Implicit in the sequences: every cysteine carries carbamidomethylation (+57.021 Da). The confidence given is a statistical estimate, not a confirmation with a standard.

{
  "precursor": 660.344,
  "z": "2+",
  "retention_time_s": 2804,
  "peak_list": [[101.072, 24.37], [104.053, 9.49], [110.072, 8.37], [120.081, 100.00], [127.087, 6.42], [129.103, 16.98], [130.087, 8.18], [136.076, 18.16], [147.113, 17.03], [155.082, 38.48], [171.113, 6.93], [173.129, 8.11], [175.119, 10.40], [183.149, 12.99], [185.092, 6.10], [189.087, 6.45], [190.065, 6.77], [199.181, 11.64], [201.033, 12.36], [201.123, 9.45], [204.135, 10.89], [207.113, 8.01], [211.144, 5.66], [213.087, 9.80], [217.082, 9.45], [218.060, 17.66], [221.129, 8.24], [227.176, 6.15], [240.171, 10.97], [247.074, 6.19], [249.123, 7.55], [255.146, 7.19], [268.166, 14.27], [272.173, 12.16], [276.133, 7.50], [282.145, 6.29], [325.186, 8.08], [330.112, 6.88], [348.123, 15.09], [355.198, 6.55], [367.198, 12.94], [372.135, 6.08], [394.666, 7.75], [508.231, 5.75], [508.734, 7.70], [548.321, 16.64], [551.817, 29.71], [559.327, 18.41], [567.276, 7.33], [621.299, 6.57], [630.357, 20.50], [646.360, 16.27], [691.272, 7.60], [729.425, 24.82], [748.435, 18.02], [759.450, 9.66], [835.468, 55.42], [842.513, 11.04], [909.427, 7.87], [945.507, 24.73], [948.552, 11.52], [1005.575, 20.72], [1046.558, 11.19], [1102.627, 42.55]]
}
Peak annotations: y1 (175.119), y2 (272.173), y4 (548.321), y6 (748.435), y7 (835.468), y8 (948.552), y9 (1005.575), y10 (1102.627), y10^2 (551.817), b2 (218.060), b4 (372.135), y2-NH3 (255.146), a2 (190.065), internal PGI (268.166), internal PGIS (355.198), immonium Y (136.076)
Assignment: GCPGISSIYLPR
Estimated probability: 0.99
Mods: only the fixed ones
Formula: C58H94N16O17S
Calculated monoisotopic mass: 1318.6704 Da
Cleavage: one end was not made by the enzyme
Order not fixed by the main ion series: G1-C2, S7-I8, Y9-L10

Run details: Proteins were cut into peptides with trypsin. Fragmentation used: HCD.